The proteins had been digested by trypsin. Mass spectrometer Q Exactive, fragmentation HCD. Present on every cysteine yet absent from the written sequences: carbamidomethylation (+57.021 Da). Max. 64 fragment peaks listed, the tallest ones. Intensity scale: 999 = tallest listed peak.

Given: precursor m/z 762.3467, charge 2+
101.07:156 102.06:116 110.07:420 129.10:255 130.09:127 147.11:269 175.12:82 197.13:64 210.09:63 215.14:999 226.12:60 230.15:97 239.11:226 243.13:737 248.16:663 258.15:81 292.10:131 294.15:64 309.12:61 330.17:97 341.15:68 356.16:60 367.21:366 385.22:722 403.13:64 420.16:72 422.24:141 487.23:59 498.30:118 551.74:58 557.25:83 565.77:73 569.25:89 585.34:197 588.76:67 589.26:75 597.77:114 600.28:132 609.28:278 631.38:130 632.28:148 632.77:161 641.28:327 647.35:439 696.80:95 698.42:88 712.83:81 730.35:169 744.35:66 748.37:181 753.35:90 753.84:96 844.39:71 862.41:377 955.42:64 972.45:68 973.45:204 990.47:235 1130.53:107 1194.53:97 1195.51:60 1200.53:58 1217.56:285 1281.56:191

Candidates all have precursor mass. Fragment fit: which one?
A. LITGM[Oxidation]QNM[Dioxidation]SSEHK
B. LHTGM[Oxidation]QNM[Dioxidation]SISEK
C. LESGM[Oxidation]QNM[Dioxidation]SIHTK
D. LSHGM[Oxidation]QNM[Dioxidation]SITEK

LESGM[Oxidation]QNM[Dioxidation]SIHTK, candidate C. Matched ions (b and y): 1 for A, 1 for B, 15 for C and 1 for D.

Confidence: 0.90
Annotated peaks: imm. Q (101.07), imm. E (102.06), imm. H (110.07), y(1)-H2O (129.10), y(1)-NH3 (130.09), y(1) (147.11), a(2) (215.14), y(2)-H2O (230.15), int. HT (239.11), b(2) (243.13), y(2) (248.16), int. SGM[Oxidation] (292.10), b(3) (330.17), y(3)-H2O (367.21), y(3) (385.22), int. SGM[Oxidation]Q (420.16), y(8)-NH3²⁺ (487.23), y(4) (498.30), y(10)-CH4SO²⁺ (565.77), y(9)²⁺ (569.25), y(5) (585.34), y(10)-H2O²⁺ (588.76), y(10)-NH3²⁺ (589.26), y(10)²⁺ (597.77), y(11)-CH4SO²⁺ (609.28), y(11)-H2O²⁺ (632.28), y(11)-NH3²⁺ (632.77), y(11)²⁺ (641.28), y(12)-H2O²⁺ (696.80), y(6)-H2O (730.35), y(6) (748.37), parent-H2O²⁺ (753.35), parent-NH3²⁺ (753.84), y(7) (862.41), y(8)-NH3 (973.45), y(8) (990.47), y(10)-CH4SO (1130.53), y(10) (1194.53), y(11)-CH4SO (1217.56), y(11) (1281.56)